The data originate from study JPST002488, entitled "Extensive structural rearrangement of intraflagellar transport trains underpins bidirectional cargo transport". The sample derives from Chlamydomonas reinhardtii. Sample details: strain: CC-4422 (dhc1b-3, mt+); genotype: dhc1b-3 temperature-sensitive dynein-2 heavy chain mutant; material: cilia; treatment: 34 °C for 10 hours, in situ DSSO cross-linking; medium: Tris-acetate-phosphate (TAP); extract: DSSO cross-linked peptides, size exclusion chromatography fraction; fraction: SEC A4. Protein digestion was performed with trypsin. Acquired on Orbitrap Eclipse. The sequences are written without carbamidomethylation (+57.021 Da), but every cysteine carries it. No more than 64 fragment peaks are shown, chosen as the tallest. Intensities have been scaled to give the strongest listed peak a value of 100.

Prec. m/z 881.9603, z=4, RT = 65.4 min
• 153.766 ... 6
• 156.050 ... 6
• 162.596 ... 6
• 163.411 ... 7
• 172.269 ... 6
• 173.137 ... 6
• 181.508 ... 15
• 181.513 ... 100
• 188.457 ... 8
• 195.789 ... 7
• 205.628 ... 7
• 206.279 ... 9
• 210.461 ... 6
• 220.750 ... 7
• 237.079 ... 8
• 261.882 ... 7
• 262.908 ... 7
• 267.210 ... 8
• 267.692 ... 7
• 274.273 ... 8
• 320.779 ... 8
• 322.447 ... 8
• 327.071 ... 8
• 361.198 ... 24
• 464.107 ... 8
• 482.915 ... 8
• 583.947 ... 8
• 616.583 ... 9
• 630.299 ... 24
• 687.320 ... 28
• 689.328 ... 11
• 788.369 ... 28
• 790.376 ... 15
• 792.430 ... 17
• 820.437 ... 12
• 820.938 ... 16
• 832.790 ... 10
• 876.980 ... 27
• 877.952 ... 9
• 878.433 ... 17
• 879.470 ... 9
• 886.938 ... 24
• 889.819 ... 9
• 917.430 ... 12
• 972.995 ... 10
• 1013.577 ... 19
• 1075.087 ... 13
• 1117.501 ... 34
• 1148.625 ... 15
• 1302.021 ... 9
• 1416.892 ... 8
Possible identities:
#1 IKGPSGIFAAAPETELGLPAINFISNGATGPGDWR, probability 90%
Modified residues: none
Formula: C160H246N42O48
Intensity explained: 38%
Organism: Chlamydomonas reinhardtii
Peak identities: 361.198 y2 | 630.299 y5 | 687.320 y6 | 788.369 y7 | 1117.501 y11 | 689.328 y13(2+) | 886.938 y17(2+) | 1013.577 b11 | 820.437 b17(2+) | 876.980 b18(2+) | 878.433 y17-NH3(2+) | 820.938 b17(2+) isotope